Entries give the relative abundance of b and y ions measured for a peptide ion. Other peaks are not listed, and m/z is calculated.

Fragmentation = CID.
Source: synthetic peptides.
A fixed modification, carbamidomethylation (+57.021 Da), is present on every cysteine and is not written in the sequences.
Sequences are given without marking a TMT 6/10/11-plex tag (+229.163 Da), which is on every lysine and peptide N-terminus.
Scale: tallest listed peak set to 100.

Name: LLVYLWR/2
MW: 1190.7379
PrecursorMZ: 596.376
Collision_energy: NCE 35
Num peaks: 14
175.119 17 y1
343.254 39 b1
361.198 6 y2
368.711 2 y5^2+
425.253 3 y6^2+
456.338 31 b2
474.282 10 y3
555.407 44 b3
637.346 26 y4
718.470 57 b4
736.414 34 y5
831.554 100 b5
849.498 63 y6
1017.633 36 b6

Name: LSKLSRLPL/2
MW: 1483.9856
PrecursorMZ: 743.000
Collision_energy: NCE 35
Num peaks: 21
229.155 3 y2
342.239 3 y3
343.254 18 b1
430.286 3 b2
450.818 3 b4^2+
494.334 2 b5^2+
498.340 5 y4
528.361 5 y7^2+
571.877 12 y8^2+
572.384 100 b6^2+
585.372 10 y5
628.926 46 b7^2+
677.453 73 b8^2+
698.456 16 y6
787.544 10 b3
900.628 4 b4
987.660 3 b5
1055.714 5 y7
1142.746 14 y8
1143.761 9 b6
1256.845 14 b7

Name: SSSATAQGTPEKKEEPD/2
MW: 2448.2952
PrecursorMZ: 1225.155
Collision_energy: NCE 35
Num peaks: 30
404.234 1 b2
491.266 3 b3
562.303 5 b4
663.351 11 b5
715.401 2 y8^2+
734.388 8 b6
794.435 2 y10^2+
846.441 5 y5
858.464 2 y11^2+
862.447 20 b7
919.468 7 b8
944.507 1 y13^2+
980.025 3 y14^2+
981.067 15 b13^2+
1020.516 24 b9
1023.541 4 y15^2+
1045.589 30 b14^2+
1067.057 3 y16^2+
1110.110 100 b15^2+
1158.636 9 b16^2+
1203.698 15 y6
1246.611 5 b11
1332.741 1 y7
1429.794 32 y8
1530.842 4 y9
1587.863 12 y10
1603.869 4 b12
1715.922 1 y11
1786.959 4 y12
1888.006 3 y13